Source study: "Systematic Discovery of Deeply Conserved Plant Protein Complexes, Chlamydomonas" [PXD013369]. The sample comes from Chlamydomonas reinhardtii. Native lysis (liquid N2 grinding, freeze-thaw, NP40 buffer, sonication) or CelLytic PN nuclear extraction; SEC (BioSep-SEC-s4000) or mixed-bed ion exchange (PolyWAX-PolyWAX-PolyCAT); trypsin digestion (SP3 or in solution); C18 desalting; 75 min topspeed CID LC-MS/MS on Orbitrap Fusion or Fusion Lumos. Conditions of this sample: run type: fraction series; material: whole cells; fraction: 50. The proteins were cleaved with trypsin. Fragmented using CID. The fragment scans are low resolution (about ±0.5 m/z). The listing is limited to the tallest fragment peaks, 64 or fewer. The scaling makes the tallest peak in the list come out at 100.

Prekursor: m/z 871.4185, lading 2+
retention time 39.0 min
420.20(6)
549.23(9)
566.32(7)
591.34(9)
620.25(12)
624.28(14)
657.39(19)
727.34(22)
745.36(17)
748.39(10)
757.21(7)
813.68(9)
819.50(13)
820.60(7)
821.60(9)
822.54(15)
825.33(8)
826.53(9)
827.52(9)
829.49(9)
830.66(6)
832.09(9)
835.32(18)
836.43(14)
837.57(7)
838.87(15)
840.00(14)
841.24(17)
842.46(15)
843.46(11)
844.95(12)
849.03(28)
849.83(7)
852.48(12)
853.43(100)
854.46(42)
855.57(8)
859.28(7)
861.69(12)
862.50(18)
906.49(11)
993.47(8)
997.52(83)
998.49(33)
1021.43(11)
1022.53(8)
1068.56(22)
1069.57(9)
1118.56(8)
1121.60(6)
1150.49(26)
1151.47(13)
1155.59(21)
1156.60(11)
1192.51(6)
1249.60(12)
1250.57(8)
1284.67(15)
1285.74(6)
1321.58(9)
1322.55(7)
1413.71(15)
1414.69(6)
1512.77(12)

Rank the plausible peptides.
1. TQVEESAPYIEQYGK (prob. 99%)

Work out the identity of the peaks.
{"624.28": "y5", "997.52": "y8", "1068.56": "y9", "1155.59": "y10", "1284.67": "y11", "1413.71": "y12", "1512.77": "y13", "757.21": "y13(2+)", "745.36": "b7", "1118.56": "b10", "657.39": "b6-NH3", "727.34": "b7-H2O", "825.33": "b8-NH3", "862.50": "parent-H2O(2+)", "998.49": "y8 iso1", "1069.57": "y9 iso1", "1156.60": "y10 iso1", "1285.74": "y11 iso1", "1414.69": "y12 iso1"}